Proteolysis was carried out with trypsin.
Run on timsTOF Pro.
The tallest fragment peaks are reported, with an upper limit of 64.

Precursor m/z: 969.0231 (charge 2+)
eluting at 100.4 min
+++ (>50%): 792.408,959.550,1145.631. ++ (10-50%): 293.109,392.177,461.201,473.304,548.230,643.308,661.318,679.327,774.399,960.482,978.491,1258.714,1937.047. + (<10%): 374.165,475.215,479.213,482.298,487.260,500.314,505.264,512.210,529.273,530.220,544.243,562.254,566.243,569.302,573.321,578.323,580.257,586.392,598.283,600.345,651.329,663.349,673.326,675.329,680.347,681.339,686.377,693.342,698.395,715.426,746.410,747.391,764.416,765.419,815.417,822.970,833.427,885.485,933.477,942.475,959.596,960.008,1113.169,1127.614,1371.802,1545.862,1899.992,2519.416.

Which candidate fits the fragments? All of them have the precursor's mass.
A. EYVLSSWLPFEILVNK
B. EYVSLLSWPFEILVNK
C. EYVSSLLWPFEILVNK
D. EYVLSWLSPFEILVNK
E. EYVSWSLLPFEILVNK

Selected: C, EYVSSLLWPFEILVNK.

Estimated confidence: secure
Explained peaks:
473.304 → y4
586.392 → y5
715.426 → y6
959.550 → y8
1145.631 → y9
573.321 → y9 2+
1258.714 → y10
1371.802 → y11
1545.862 → y13
822.970 → y14 2+
293.109 → b2
392.177 → b3
479.213 → b4
566.243 → b5
679.327 → b6
792.408 → b7
978.491 → b8
698.395 → y6-NH3
1127.614 → y9-H2O
374.165 → b3-H2O
461.201 → b4-H2O
548.230 → b5-H2O
661.318 → b6-H2O
774.399 → b7-H2O
960.482 → b8-H2O
651.329 → a6
764.416 → a7
960.008 → parent-H2O 2+